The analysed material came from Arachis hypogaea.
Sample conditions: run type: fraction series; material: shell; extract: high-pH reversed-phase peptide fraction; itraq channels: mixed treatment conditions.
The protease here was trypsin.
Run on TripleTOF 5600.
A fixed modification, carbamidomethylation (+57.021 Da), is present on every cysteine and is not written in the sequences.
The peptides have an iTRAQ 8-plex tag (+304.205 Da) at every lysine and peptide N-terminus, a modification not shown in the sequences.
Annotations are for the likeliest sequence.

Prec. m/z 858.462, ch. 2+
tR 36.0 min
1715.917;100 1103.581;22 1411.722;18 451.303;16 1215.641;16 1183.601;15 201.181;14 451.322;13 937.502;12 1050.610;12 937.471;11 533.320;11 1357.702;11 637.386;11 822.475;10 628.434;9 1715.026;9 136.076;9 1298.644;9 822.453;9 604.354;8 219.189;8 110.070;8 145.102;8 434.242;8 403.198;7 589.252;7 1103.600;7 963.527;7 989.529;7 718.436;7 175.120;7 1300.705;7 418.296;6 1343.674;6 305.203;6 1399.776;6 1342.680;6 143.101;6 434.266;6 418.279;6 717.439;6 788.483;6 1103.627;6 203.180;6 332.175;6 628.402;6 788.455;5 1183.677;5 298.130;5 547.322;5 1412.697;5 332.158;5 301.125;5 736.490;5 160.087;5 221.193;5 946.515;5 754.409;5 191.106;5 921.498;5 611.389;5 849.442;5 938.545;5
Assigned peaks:
- 175.120: y(1)+ +R
- 628.402: y(5)+
- 963.527: y(8)+ +GYD
- 1183.601: y(10)+ +GY
- 1298.644: y(11)+ +N[Deamidated]
- 418.296: b(1)+ +L
- 533.320: b(2)+ +N[Deamidated]
- 611.389: y(5)-NH3+
- 946.515: y(8)-NH3+
- 1411.722: b(10)-NH3+
- 1715.917: prec+
- 136.076: Imm-Y
Matches: {"LN[Deamidated]GYGYDNLILR": 0.65, "IDTTSENAEK": 0.05, "none of these": 0.30}
The evidence is split between these peptides.
Observed mass: 1714.909 Da